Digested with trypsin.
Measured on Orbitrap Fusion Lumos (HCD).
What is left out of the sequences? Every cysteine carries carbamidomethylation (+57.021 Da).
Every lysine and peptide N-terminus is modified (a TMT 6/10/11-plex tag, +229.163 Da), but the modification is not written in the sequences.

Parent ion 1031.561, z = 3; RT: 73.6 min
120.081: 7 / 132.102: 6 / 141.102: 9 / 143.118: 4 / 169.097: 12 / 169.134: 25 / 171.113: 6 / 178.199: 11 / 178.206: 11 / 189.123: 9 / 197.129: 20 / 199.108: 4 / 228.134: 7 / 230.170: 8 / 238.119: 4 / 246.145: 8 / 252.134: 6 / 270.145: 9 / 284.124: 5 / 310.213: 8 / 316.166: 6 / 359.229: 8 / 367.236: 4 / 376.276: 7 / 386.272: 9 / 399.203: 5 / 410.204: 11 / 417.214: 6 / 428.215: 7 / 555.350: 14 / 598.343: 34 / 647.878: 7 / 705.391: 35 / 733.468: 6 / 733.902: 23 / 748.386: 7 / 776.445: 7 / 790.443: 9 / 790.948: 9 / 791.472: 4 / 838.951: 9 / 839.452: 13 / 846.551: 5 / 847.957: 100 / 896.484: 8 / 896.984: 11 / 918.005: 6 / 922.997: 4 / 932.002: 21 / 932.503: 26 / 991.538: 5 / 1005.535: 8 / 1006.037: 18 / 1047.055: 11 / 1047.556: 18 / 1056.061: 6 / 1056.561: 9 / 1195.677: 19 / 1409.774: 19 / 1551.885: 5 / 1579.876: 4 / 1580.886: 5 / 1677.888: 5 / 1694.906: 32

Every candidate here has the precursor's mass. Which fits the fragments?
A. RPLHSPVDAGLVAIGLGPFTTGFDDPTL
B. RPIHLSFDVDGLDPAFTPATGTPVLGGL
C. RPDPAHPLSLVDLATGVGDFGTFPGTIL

B fits best. b and y ions matched: 4 for A, 23 for B and 3 for C.

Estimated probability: 0.99
Fragment assignments:
mz,ion
847.957,b13++
705.391,b10++
598.343,b8++
1694.906,b13
932.503,b15++ 13C
169.134,internal PV-CO
733.902,b11++
932.002,b15++
197.129,internal PV
1409.774,b10
1195.677,b8
1006.037,b16++ 13C
1047.556,b17-NH3++
555.350,y6
839.452,b13-H2O++ 13C
169.097,internal PA
896.984,b14++ 13C
1047.055,b17-H2O++
1056.561,b17++ 13C
790.948,b12++ 13C
386.272,b1
141.102,internal PA-CO
189.123,y2
838.951,b13-H2O++
270.145,internal TPA
790.443,b12++
359.229,y4
310.213,internal PVL
896.484,b14++
230.170,cleaved tag
246.145,y3
1005.535,b16++
647.878,b9++
120.081,Imm-F
228.134,y3-H2O
428.215,internal PATGT
252.134,internal TPA-H2O
1056.061,b17++
733.468,b4
171.113,y2-H2O
316.166,internal PAF
132.102,y1
417.214,internal PAFT
1580.886,b12 13C
1677.888,b13-NH3
846.551,b5
284.124,internal DPA
1551.885,a12
367.236,b4++
922.997,b15-H2O++
1579.876,b12
199.108,internal TP